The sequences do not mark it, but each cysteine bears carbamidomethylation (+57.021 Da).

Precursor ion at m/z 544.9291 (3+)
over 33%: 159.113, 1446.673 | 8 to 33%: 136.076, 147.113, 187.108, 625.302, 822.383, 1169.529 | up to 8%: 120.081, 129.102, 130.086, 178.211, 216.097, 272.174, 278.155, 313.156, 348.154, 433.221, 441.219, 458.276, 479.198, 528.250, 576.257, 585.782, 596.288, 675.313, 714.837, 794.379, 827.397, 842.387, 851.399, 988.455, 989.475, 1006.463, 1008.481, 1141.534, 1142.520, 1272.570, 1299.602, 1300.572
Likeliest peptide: SVFERYPEPSYMK, probability 99%
Mods: none; Molecular formula: C75H109N17O22S; Calculated monoisotopic mass: 1631.7654 Da; Share of listed intensity explained: 77%; Bond coverage: 9 of 12; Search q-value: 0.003; From protein: Uncharacterized protein LOC113496197 (LOC113496197, A0A7E5VS14); Residues the ladder does not order: S1-V2, R5-Y6, P7-E8
What each peak is: immonium F 120.081, y1-H2O 129.102, y1-NH3 130.086, immonium Y 136.076, y1 147.113, a2 159.113, b2 187.108, y2 278.155, y5(2+) 313.156, int PSY 348.154, int FER 433.221, y3 441.219, int PSYM 479.198, y4 528.250, y9(2+) 585.782, int FERY 596.288, y5 625.302, y11-H2O(2+) 714.837, y7 851.399, b8 1008.481, y10 1299.602, y11 1446.673

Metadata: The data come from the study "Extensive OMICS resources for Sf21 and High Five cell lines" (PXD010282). Organisms in this study: Spodoptera frugiperda and Trichoplusia ni. Cell pellets lysed by sonication in RapiGest, reduced/alkylated, TCA precipitated, LysC/trypsin digested, HLB desalted, offline high-pH RP fractionation into 10 pooled fractions; nanoLC-MS/MS DDA HCD on Orbitrap Fusion Lumos. Sample conditions: strain: High Five; material: cells; extract: tryptic peptides, high pH reversed-phase prefractionated; method: MaxQuant Andromeda peak list, HCD FTMS. Proteins were cut into peptides with trypsin. Peaks come from MaxQuant's processed lists, in which most multiply charged fragments are given as 1+.